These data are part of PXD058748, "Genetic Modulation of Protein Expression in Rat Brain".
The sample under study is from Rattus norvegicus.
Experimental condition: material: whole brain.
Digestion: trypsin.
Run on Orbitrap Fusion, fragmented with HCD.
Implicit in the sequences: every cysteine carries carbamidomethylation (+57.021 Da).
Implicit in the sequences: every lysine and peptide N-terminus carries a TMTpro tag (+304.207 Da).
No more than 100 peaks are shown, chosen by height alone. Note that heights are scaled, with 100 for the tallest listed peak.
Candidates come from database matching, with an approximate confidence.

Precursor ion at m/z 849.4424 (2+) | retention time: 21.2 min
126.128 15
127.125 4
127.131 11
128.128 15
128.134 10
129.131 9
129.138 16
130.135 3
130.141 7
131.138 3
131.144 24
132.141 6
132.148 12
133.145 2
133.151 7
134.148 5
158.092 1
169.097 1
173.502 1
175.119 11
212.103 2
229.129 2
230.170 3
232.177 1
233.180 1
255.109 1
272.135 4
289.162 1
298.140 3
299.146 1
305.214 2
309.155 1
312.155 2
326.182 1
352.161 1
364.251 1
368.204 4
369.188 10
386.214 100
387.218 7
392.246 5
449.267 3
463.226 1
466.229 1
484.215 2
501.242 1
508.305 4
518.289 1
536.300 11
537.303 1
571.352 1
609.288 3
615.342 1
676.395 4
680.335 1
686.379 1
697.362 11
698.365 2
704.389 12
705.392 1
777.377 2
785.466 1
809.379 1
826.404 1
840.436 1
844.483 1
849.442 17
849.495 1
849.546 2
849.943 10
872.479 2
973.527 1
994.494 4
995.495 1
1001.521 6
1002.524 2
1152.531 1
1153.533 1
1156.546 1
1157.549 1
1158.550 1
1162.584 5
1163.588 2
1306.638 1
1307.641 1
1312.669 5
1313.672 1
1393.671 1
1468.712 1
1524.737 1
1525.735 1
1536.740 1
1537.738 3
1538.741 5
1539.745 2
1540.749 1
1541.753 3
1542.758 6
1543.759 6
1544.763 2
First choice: SGSPAPAEPVDPNR 0.99
Molecular formula: C66[13C]7H117N19[15N]2O25
Backbone bonds with an ion: 10 of 13
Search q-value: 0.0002
From protein: BAI1-associated protein 3 (Baiap3, A0ABK0LCH6)
Species: Rattus norvegicus
Neutral mass: 1696.870 Da
Identified fragments: 175.12 [y1], 289.16 [y2], 386.21 [y3], 501.24 [y4], 697.36 [y6], 826.40 [y7], 994.49 [y9], 1162.58 [y11], 1306.64 [y13], 392.25 [b1], 449.27 [b2], 536.30 [b3], 704.39 [b5], 872.48 [b7], 1001.52 [b8], 1312.67 [b11], 158.09 [y1-NH3], 272.14 [y2-NH3], 368.20 [y3-H2O], 369.19 [y3-NH3], 484.22 [y4-NH3], 680.34 [y6-NH3], 809.38 [y7-NH3], 518.29 [b3-H2O], 615.34 [b4-H2O], 686.38 [b5-H2O], 364.25 [a1], 508.31 [a3], 676.40 [a5], 844.48 [a7], 973.53 [a8], 840.44 [precursor-H2O(2+)], 849.44 [precursor(2+)], 169.10 [internal PA], 212.10 [internal PN], 298.14 [internal PAE], 312.16 [internal PVD], 466.23 [internal PAPAE], 609.29 [internal PAEPVD], 305.21 [cleaved tag], 126.13 [reporter ion], 127.13 [reporter ion], 127.13 [reporter ion], 128.13 [reporter ion], 128.13 [reporter ion], 129.13 [reporter ion], 129.14 [reporter ion], 130.14 [reporter ion], 130.14 [reporter ion], 131.14 [reporter ion], 131.14 [reporter ion], 132.14 [reporter ion], 132.15 [reporter ion], 133.15 [reporter ion], 133.15 [reporter ion], 134.15 [reporter ion], 299.15 [internal PAE iso1], 387.22 [y3 iso1], 537.30 [b3 iso1], 698.37 [y6 iso1], 705.39 [b5 iso1], 849.94 [precursor(2+) iso1], 995.50 [y9 iso1], 1002.52 [b8 iso1], 1163.59 [y11 iso1], 1307.64 [y13 iso1], 1313.67 [b11 iso1]